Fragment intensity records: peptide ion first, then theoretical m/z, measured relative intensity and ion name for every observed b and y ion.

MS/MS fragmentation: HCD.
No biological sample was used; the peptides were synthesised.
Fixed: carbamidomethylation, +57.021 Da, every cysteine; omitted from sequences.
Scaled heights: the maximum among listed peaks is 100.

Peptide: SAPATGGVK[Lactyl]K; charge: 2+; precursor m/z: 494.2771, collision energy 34
#1 m/z 415.2425 intensité 100 y(8)^2+
#2 m/z 661.3879 intensité 85 y(6)
#3 m/z 732.4250 intensité 62 y(7)
#4 m/z 829.4778 intensité 39 y(8)
#5 m/z 560.3402 intensité 32 y(5)
#6 m/z 347.2289 intensité 30 y(2)
#7 m/z 147.1128 intensité 18 y(1)
#8 m/z 159.0764 intensité 14 b(2)
#9 m/z 503.3188 intensité 10 y(4)
#10 m/z 331.1976 intensité 5 y(6)^2+

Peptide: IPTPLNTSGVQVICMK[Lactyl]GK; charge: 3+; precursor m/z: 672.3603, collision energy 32
#1 m/z 881.4727 intensité 100 b(9)
#2 m/z 535.2908 intensité 71 y(4)
#3 m/z 980.5411 intensité 50 b(10)
#4 m/z 1108.5997 intensité 45 b(11)
#5 m/z 147.1128 intensité 45 y(1)
#6 m/z 404.2504 intensité 40 y(3)
#7 m/z 204.1343 intensité 31 y(2)
#8 m/z 567.8041 intensité 24 y(9)^2+
#9 m/z 211.1441 intensité 24 b(2)
#10 m/z 1207.6681 intensité 17 b(12)
#11 m/z 907.4740 intensité 15 y(7)
#12 m/z 1035.5326 intensité 13 y(8)
#13 m/z 404.7064 intensité 12 y(6)^2+
#14 m/z 522.3286 intensité 6 b(5)
#15 m/z 803.9182 intensité 6 y(14)^2+
#16 m/z 639.8309 intensité 4 y(11)^2+
#17 m/z 824.4512 intensité 3 b(8)
#18 m/z 1134.6010 intensité 2 y(9)

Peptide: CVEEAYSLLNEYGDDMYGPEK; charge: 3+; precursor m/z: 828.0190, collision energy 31
#1 m/z 147.1128 intensité 100 y(1)
#2 m/z 430.2296 intensité 29 y(4)
#3 m/z 1011.4088 intensité 26 y(9)
#4 m/z 260.1064 intensité 22 b(2)
#5 m/z 1174.4722 intensité 20 y(10)
#6 m/z 593.2930 intensité 19 y(5)
#7 m/z 373.2082 intensité 19 y(3)
#8 m/z 724.3334 intensité 14 y(6)
#9 m/z 839.3604 intensité 12 y(7)
#10 m/z 752.2920 intensité 11 b(6)
#11 m/z 187.1077 intensité 10 y(3)^2+
#12 m/z 589.2286 intensité 10 b(5)
#13 m/z 518.1915 intensité 9 b(4)
#14 m/z 389.1489 intensité 9 b(3)
#15 m/z 952.4081 intensité 6 b(8)
#16 m/z 1417.5576 intensité 6 y(12)
#17 m/z 1065.4921 intensité 5 b(9)
#18 m/z 297.1501 intensité 4 y(5)^2+
#19 m/z 1530.6417 intensité 3 y(13)
#20 m/z 1303.5148 intensité 2 y(11)
#21 m/z 1308.5776 intensité 1 b(11)
#22 m/z 954.3873 intensité 1 y(8)

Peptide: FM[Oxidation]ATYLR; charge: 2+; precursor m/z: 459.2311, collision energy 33
#1 m/z 623.3511 intensité 100 y(5)
#2 m/z 175.1190 intensité 39 y(1)
#3 m/z 552.3140 intensité 28 y(4)
#4 m/z 770.3865 intensité 11 y(6)
#5 m/z 451.2664 intensité 11 y(3)
#6 m/z 295.1111 intensité 10 b(2)
#7 m/z 288.2030 intensité 6 y(2)
#8 m/z 366.1482 intensité 2 b(3)
#9 m/z 385.6969 intensité 2 y(6)^2+

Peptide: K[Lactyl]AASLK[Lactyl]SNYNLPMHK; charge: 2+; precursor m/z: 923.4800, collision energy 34
#1 m/z 512.2650 intensité 100 y(4)
#2 m/z 343.1976 intensité 59 b(3)
#3 m/z 272.1605 intensité 47 b(2)
#4 m/z 1103.5303 intensité 40 y(9)
#5 m/z 1303.6464 intensité 36 y(10)
#6 m/z 284.1717 intensité 32 y(2)
#7 m/z 902.4553 intensité 21 y(7)
#8 m/z 430.2296 intensité 17 b(4)
#9 m/z 1574.7996 intensité 13 y(13)
#10 m/z 1416.7303 intensité 13 y(11)
#11 m/z 1503.7625 intensité 13 y(12)
#12 m/z 625.3490 intensité 12 y(5)
#13 m/z 1016.4982 intensité 10 y(8)
#14 m/z 543.3137 intensité 9 b(5)
#15 m/z 147.1128 intensité 8 y(1)
#16 m/z 415.2122 intensité 6 y(3)
#17 m/z 739.3920 intensité 6 y(6)
#18 m/z 743.4298 intensité 5 b(6)

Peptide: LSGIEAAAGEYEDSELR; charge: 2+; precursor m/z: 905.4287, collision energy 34
#1 m/z 175.1190 intensité 100 y(1)
#2 m/z 371.2289 intensité 39 b(4)
#3 m/z 504.2776 intensité 34 y(4)
#4 m/z 201.1234 intensité 33 b(2)
#5 m/z 500.2715 intensité 33 b(5)
#6 m/z 258.1448 intensité 26 b(3)
#7 m/z 1168.5117 intensité 24 y(10)
#8 m/z 1239.5488 intensité 20 y(11)
#9 m/z 899.4469 intensité 19 b(10)
#10 m/z 288.2030 intensité 18 y(2)

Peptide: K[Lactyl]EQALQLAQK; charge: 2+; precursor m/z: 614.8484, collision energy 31
#1 m/z 330.1660 intensité 100 b(2)
#2 m/z 899.5309 intensité 98 y(8)
#3 m/z 771.4723 intensité 74 y(7)
#4 m/z 147.1128 intensité 66 y(1)
#5 m/z 458.2245 intensité 63 b(3)
#6 m/z 346.2085 intensité 61 y(3)
#7 m/z 459.2926 intensité 58 y(4)
#8 m/z 700.4352 intensité 51 y(6)
#9 m/z 1028.5735 intensité 44 y(9)
#10 m/z 275.1714 intensité 39 y(2)
#11 m/z 587.3511 intensité 37 y(5)
#12 m/z 529.2617 intensité 30 b(4)
#13 m/z 442.2478 intensité 18 b(7)^2+
#14 m/z 770.4043 intensité 16 b(6)
#15 m/z 642.3457 intensité 13 b(5)
#16 m/z 954.5255 intensité 5 b(8)
#17 m/z 450.2691 intensité 2 y(8)^2+
#18 m/z 294.1792 intensité 2 y(5)^2+
#19 m/z 385.7058 intensité 2 b(6)^2+
#20 m/z 1082.5841 intensité 1 b(9)
#21 m/z 321.6765 intensité 1 b(5)^2+
#22 m/z 541.7957 intensité 1 b(9)^2+
#23 m/z 514.7904 intensité 1 y(9)^2+

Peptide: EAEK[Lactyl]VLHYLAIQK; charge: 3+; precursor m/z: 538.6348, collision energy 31
#1 m/z 436.7531 intensité 100 y(7)^2+
#2 m/z 542.8293 intensité 53 y(9)^2+
#3 m/z 147.1128 intensité 50 y(1)
#4 m/z 642.8873 intensité 48 y(10)^2+
#5 m/z 735.4399 intensité 46 y(6)
#6 m/z 493.2951 intensité 40 y(8)^2+
#7 m/z 459.2926 intensité 30 y(4)
#8 m/z 572.3766 intensité 27 y(5)
#9 m/z 707.4086 intensité 27 y(11)^2+
#10 m/z 872.4988 intensité 26 y(7)
#11 m/z 275.1714 intensité 20 y(2)
#12 m/z 201.0870 intensité 19 b(2)
#13 m/z 985.5829 intensité 11 y(8)
#14 m/z 388.2554 intensité 10 y(3)
#15 m/z 1084.6514 intensité 7 y(9)
#16 m/z 368.2236 intensité 5 y(6)^2+
#17 m/z 138.0893 intensité 3 y(2)^2+
#18 m/z 879.4570 intensité 3 b(7)
#19 m/z 742.9272 intensité 3 y(12)^2+
#20 m/z 230.1499 intensité 1 y(4)^2+
#21 m/z 742.3981 intensité 1 b(6)
#22 m/z 1226.6416 intensité 1 b(10)
#23 m/z 1042.5204 intensité 1 b(8)

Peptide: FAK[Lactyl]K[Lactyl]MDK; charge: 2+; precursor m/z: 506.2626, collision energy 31
#1 m/z 864.4495 intensité 100 y(6)
#2 m/z 793.4124 intensité 99 y(5)
#3 m/z 147.1128 intensité 55 y(1)
#4 m/z 593.2963 intensité 53 y(4)
#5 m/z 219.1128 intensité 44 b(2)
#6 m/z 419.2289 intensité 36 b(3)
#7 m/z 262.1397 intensité 29 y(2)
#8 m/z 397.2098 intensité 24 y(5)^2+
#9 m/z 432.7284 intensité 21 y(6)^2+
#10 m/z 393.1802 intensité 15 y(3)
#11 m/z 750.3855 intensité 5 b(5)
#12 m/z 619.3450 intensité 4 b(4)
#13 m/z 310.1761 intensité 1 b(4)^2+

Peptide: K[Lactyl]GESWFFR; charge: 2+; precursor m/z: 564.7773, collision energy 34
#1 m/z 928.4312 intensité 100 y(7)
#2 m/z 175.1190 intensité 57 y(1)
#3 m/z 742.3671 intensité 56 y(5)
#4 m/z 871.4097 intensité 43 y(6)
#5 m/z 258.1448 intensité 32 b(2)
#6 m/z 387.1874 intensité 28 b(3)
#7 m/z 469.2558 intensité 27 y(3)
#8 m/z 655.3351 intensité 22 y(4)
#9 m/z 322.1874 intensité 18 y(2)